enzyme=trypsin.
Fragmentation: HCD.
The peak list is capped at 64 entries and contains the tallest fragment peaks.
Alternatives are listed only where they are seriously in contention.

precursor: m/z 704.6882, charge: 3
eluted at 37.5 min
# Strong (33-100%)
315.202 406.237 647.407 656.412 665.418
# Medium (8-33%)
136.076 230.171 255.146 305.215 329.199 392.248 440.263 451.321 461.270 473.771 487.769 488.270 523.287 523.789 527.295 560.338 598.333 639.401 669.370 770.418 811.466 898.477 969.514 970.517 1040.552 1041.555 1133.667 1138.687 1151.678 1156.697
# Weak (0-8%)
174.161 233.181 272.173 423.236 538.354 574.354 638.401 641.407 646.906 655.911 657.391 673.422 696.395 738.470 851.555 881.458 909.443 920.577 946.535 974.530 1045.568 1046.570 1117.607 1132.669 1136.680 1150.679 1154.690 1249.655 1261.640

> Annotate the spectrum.
272.173 -> y2; 440.263 -> y4; 527.295 -> y5; 598.333 -> y6; 669.370 -> y7; 770.418 -> y8; 898.477 -> y9; 969.514 -> y10; 1040.552 -> y11; 392.248 -> b1; 909.443 -> b6; 255.146 -> y2-17; 423.236 -> y4-17; 881.458 -> y9-17; 560.338 -> b3-98; 657.391 -> b4-98; 811.466 -> b6-98; 974.530 -> b7-98; 1045.568 -> b8-98; 136.076 -> immonium Y; 305.215 -> tag ion; 970.517 -> y10+i; 1041.555 -> y11+i

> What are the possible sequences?
(+304.21)-SVS(+79.97)PPGYAAQTAASPAPR, 99%

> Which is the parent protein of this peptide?
Adenylate cyclase type 5 (Adcy5, P84309), residues 6 to 23.